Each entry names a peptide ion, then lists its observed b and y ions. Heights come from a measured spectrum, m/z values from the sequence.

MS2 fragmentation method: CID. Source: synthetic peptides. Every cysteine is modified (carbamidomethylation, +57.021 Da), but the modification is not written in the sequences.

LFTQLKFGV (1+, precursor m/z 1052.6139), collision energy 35
362.207	2	b3
450.271	12	y4
490.266	9	b4
563.355	8	y5
603.350	30	b5
691.414	2	y6
731.445	13	b6
792.461	9	y7
878.513	100	b7
935.535	33	b8

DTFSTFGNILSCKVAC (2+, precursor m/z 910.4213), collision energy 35
349.154	4	y3
364.150	2	b3
451.182	3	b4
475.744	7	y8++
477.249	15	y4
552.230	2	b5
637.280	20	y5
685.334	2	y12++
699.298	7	b6
724.312	100	y6
728.850	13	y13++
736.348	2	b13++
756.320	4	b7
785.882	9	b14++
802.384	18	y14++
821.401	64	b15++
837.396	64	y7
852.908	4	y15++
870.363	6	b8
950.480	13	y8
983.447	38	b9
1064.523	13	y9
1096.531	37	b10
1121.544	45	y10
1183.563	8	b11
1268.613	21	y11
1343.594	6	b12
1369.660	8	y12
1456.692	5	y13
1471.689	11	b13
1570.757	68	b14
1641.794	31	b15

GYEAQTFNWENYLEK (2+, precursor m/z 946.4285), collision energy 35
276.155	3	y2
350.135	7	b3
389.239	17	y3
421.172	11	b4
549.230	10	b5
552.303	17	y4
650.278	16	b6
666.346	41	y5
736.346	7	y11++
771.865	17	y12++
795.388	49	y6
797.346	22	b7
836.386	11	y13++
911.389	13	b8
981.468	55	y7
1095.510	100	y8
1097.469	29	b9
1226.511	14	b10
1242.579	75	y9
1340.554	7	b11
1343.627	80	y10
1471.685	23	y11
1503.618	12	b12
1542.722	12	y12
1616.702	8	b13
1745.744	8	b14

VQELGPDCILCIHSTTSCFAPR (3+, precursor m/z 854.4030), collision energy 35
357.177	8	b3
470.261	7	b4
527.282	4	b5
582.267	2	y10++
718.824	9	y12++
737.340	1	y6
739.362	1	b7
768.371	2	b13++
775.366	4	y13++
811.887	2	b14++
831.908	5	y14++
838.388	2	y7
911.923	7	y15++
912.935	3	b16++
939.435	2	y8
969.437	2	y16++
1012.477	2	b9
1017.963	53	y17++
1026.467	3	y9
1046.474	100	y18++
1103.016	41	y19++
1125.561	2	b10
1163.526	2	y10
1167.537	59	y20++

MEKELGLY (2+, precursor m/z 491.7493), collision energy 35
182.081	52	y1
261.090	26	b2
295.165	9	y2
352.187	7	y3
389.185	2	b3
401.212	18	b7++
465.271	4	y4
518.228	4	b4
594.313	2	y5
631.312	21	b5
688.333	12	b6
722.408	81	y6
801.417	100	b7
851.451	34	y7

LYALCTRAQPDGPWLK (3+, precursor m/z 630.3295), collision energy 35
277.155	9	b2
348.192	8	b3
406.719	5	y7++
439.731	2	b7++
461.276	4	b4
539.279	16	b9++
584.317	2	y10++
587.805	1	b10++
600.350	4	y5
621.307	6	b5
715.377	26	y6
771.398	26	y13++
806.917	100	y14++
812.430	14	y7
815.396	2	b14++
888.448	8	y15++
1077.551	2	b9

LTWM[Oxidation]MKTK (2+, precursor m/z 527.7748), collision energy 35
215.139	13	b2
248.160	7	y2
376.255	4	y3
401.218	4	b3
420.709	100	y6++
454.722	3	b7++
471.233	50	y7++
654.331	37	y5
679.294	3	b5
807.389	7	b6
840.411	68	y6
908.437	10	b7
941.458	7	y7

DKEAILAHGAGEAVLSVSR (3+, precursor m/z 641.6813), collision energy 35
244.129	9	b2
262.151	4	y2
361.219	9	y3
371.211	1	b7++
373.172	9	b3
430.745	3	y8++
439.740	5	b8++
444.209	7	b4
448.251	36	y4
459.256	8	y9++
468.251	7	b9++
494.775	5	y10++
503.769	8	b10++
523.285	4	y11++
532.280	10	b11++
557.293	15	b5
561.336	58	y5
591.815	21	y12++
596.801	32	b12++
627.333	21	y13++
632.320	60	b13++
660.404	27	y6
670.377	7	b6
681.854	34	b14++
683.875	29	y14++
731.441	21	y7
738.396	34	b15++
740.418	21	y15++
741.414	15	b7
775.936	60	y16++
781.912	13	b16++
831.446	24	b17++
840.457	100	y17++
860.484	9	y8
874.963	6	b18++
878.473	6	b8
917.505	21	y9
935.495	2	b9
988.542	5	y10
1006.532	3	b10
1045.564	16	y11
1063.553	2	b11
1182.623	2	y12
1192.596	2	b12

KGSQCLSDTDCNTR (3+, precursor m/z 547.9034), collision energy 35
175.119	3	y1
186.124	1	b2
273.156	2	b3
275.624	10	y4++
276.167	12	y2
281.126	8	b5++
333.137	15	y5++
337.668	20	b6++
381.184	43	b7++
383.661	38	y6++
390.210	25	y3
401.214	12	b4
438.698	26	b8++
441.175	20	y7++
484.691	18	y8++
489.221	100	b9++
550.240	9	y4
561.245	38	b5
621.248	7	y10++
626.750	15	b11++
665.267	57	y5
674.329	51	b6
683.772	7	b12++
734.296	12	b13++
757.304	6	y13++
761.361	37	b7
766.315	25	y6
876.388	25	b8
881.342	22	y7
968.374	17	y8
977.436	7	b9
1092.463	4	b10

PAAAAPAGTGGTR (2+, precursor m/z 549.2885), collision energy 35
169.097	4	b2
240.134	13	b3
311.171	18	b4
358.688	3	y8++
382.208	36	b5
390.210	1	y4
394.206	1	y9++
479.261	2	b6
491.257	2	y5
500.762	1	y12++
619.316	2	y7
716.369	100	y8
787.406	20	y9
858.443	9	y10
929.480	12	y11
1000.517	2	y12

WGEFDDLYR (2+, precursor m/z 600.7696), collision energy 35
175.119	10	y1
244.108	20	b2
338.182	65	y2
373.151	34	b3
451.266	33	y3
520.219	12	b4
566.293	63	y4
635.246	15	b5
681.320	58	y5
750.273	8	b6
828.389	100	y6
863.357	5	b7
957.431	48	y7
1014.453	41	y8
1026.420	5	b8